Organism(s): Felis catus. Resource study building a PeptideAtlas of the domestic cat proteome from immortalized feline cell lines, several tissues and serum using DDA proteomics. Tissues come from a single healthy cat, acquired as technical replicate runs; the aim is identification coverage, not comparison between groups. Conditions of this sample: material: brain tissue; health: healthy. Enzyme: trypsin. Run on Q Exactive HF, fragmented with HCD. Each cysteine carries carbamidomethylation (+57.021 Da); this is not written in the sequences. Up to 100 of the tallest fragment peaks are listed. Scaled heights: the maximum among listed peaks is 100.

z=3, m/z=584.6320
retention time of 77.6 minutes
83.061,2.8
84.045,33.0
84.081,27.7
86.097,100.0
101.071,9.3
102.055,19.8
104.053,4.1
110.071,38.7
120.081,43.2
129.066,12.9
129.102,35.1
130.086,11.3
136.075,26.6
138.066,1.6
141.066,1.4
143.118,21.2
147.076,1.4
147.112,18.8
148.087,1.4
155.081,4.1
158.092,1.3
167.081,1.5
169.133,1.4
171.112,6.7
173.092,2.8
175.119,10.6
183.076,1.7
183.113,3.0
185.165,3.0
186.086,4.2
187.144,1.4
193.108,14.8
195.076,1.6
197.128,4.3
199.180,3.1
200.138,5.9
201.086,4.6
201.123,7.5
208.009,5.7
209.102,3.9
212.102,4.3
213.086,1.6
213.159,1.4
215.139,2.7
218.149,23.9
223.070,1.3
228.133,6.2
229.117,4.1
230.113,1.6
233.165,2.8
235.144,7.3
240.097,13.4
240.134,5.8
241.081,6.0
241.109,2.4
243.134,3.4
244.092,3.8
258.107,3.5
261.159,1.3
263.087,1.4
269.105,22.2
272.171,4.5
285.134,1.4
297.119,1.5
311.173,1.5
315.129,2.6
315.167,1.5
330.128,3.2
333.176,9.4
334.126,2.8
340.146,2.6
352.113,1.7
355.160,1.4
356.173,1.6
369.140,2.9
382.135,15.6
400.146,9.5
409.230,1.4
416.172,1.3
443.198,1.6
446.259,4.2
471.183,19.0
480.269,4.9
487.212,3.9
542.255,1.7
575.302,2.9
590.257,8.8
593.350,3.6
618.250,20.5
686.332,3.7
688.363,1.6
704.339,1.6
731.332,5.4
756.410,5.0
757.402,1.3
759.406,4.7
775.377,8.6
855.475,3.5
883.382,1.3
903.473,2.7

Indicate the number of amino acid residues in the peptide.
Residues: 15.

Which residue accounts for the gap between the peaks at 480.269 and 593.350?
The residue matching the gap of 113.081 is leucine or isoleucine (L/I), residue mass 113.084.

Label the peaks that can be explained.
175.119	y1+ +R
272.171	y2+ +P
409.230	y3+ +H
480.269	y4+ +A
593.350	y5+ +L
756.410	y6+ +Y
855.475	y7+ +V
158.092	y1-NH3+
183.076	b2-NH3+
101.071	a1+
84.045	Q-NH3 immonium
86.097	L/I immonium
110.071	H immonium
120.081	F immonium
136.075	Y immonium

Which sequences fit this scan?
QASTQFSFVYLAHPR
Confidence: almost certain, 99%
Runners-up: none found

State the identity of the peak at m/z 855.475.
Identity of m/z 855.475: y7+ - the last 7 residues (VYLAHPR), charge 1+.

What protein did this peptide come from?
RAVE complex protein Rav1 C-terminal domain-containing protein (DMXL2, A0ABI7ZRS9), residues 219 to 233.